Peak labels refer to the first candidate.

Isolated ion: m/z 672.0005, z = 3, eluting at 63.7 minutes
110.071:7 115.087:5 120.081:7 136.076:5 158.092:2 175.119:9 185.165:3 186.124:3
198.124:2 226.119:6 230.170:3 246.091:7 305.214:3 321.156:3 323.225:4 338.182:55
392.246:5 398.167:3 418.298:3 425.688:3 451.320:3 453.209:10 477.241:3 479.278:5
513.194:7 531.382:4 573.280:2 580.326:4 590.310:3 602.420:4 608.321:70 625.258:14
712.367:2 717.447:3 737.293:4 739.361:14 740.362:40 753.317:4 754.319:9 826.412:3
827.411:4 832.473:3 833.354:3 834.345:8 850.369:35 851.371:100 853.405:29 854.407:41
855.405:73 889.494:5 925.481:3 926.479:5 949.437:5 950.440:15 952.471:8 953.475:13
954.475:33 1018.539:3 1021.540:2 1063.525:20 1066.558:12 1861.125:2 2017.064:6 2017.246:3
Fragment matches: Y immonium 136.076 | y1-NH3 158.092 | y1 175.119 | tag ion 305.214 | y2-NH3 321.156 | y2 338.182 | b1 392.246 | int PQGD 398.167 | y7²⁺ 425.688 | y3 453.209 | b2 479.278 | int PQGDD 513.194 | a3 580.326 | b3-H2O 590.310 | b3 608.321 | y5 625.258 | b4 739.361 | y6 753.317 | y7 850.369 | b5 853.405 | y8 949.437 | b6 952.471
What it could be:
#1 (tmtpro)-SSEMNVLVPQGDDYR	almost certain, 99%
Modified residues: a TMTpro tag on the N-terminus | Chemical formula: C79[13C]7H137N21[15N]2O30S | Calculated monoisotopic mass: 2012.9798 Da | Cleavages seen: 13 of 14 | Protein's organism: Rattus norvegicus | Neutral mass: 2012.980 Da | Order not fixed by the main ion series: G11-D12

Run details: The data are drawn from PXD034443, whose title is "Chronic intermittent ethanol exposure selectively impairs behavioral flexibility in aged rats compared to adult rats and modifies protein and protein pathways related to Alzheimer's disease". The sample was sourced from Rattus norvegicus. Sample conditions: material: hippocampus; time: young adult (8 weeks old at start); tmt mix: ethanol gavage and water gavage rats; fraction: 17. The enzyme used for digestion was trypsin. For these measurements the instrument was Q Exactive HF.